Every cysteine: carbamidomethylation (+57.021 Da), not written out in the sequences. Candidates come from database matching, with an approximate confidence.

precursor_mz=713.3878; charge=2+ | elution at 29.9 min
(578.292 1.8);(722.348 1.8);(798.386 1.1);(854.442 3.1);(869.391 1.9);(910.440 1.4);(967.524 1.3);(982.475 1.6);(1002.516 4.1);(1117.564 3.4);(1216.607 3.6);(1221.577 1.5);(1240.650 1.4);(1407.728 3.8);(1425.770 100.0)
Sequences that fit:
- RPEGEVIEVIER (prob. 0.60)
Neutral mass: 1424.761 Da
Assignments:
578.292: y10-NH3²⁺
1425.770: prec

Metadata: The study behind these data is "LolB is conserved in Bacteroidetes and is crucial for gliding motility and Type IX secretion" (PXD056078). The analysed material came from Flavobacterium johnsoniae. The sample was digested using trypsin. What were the spectra measured on? timsTOF Pro.